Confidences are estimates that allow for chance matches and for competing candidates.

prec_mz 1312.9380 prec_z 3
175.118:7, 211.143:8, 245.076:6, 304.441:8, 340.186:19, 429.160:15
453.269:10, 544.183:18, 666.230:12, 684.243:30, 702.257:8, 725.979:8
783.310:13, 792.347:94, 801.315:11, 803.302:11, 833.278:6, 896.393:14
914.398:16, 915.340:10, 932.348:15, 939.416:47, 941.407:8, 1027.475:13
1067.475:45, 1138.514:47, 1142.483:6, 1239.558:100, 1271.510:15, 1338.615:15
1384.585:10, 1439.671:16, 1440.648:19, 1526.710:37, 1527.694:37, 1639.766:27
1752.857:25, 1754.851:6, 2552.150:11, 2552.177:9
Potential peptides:
#1 VTEDENDEPIEIPSEDDGTVLLSTVTAQFPGAC(cys)GLR: speculative
Matched peaks:
- y1, 175.12
- PI internal, 211.14
- ED internal, 245.08
- EPI internal, 340.19
- PSED internal, 429.16
- PIEI internal, 453.27
- PSEDD internal, 544.18
- y7, 792.35
- b7, 803.30
- b8, 932.35
- y8, 939.42
- y9, 1067.48
- y10, 1138.51
- b10, 1142.48
- y11, 1239.56
- b11, 1271.51
- y12, 1338.62
- b12, 1384.59
- y13, 1439.67
- y14, 1526.71
- y15, 1639.77
- y16, 1752.86

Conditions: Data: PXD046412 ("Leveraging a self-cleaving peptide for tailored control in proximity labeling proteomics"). This one is from Homo sapiens. Experimental condition: material: cells; extract: streptavidin pull-down of biotinylated proteins. Enzymatic digestion was performed using trypsin. Instrument for these spectra: Q Exactive HF. Note that fragments of known charge are reported as if singly charged.